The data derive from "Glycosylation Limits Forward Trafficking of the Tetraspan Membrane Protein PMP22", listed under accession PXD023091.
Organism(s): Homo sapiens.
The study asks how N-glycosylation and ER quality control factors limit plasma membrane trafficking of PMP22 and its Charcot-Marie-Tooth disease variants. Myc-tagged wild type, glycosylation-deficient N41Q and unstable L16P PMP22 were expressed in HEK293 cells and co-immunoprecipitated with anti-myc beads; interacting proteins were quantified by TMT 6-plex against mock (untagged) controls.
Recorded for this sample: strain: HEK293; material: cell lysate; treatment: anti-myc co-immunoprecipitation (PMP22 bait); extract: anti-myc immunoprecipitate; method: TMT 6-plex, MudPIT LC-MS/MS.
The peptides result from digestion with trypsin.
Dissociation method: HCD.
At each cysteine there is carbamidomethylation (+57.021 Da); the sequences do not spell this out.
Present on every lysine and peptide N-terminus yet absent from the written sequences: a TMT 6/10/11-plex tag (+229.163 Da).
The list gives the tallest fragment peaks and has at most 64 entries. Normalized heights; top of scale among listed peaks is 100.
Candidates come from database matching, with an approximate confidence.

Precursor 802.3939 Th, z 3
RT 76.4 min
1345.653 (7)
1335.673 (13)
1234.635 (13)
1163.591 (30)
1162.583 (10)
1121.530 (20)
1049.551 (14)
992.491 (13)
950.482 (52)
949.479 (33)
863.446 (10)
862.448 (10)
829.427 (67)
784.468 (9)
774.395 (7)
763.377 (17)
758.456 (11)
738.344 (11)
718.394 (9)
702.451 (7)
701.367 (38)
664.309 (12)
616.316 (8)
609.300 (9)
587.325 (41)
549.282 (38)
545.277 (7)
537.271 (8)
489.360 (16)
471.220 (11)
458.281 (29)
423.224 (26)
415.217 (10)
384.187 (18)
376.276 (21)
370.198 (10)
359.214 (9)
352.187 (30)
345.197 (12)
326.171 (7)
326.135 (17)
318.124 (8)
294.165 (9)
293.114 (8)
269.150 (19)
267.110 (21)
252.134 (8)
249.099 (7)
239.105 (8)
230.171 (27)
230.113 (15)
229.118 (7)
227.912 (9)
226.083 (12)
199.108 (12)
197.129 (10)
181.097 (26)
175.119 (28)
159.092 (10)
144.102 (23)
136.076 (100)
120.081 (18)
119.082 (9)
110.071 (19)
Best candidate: DIENQYETQITQIEHEVS
Estimated probability: 90%
Alternative assignments: none found
Modifications: only the fixed ones | Calculated mass: 2404.1597 Da | Intensity explained: 33% | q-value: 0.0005 | Protein match: Keratin, type I cytoskeletal 9 (KRT9, P35527) | Residues: 340-357 | Taxon: Homo sapiens | Termini: one end was not made by the enzyme | Residues whose order the peaks leave open: T8-E14, H15-S18
Explained peaks: imm H at 110.071, imm Y at 136.076, whole tag at 230.171, b1 at 345.197, b2 at 458.281, y4 at 471.220, b3 at 587.325, b4 at 701.367, b5 at 829.427, b6 at 992.491, b7 at 1121.530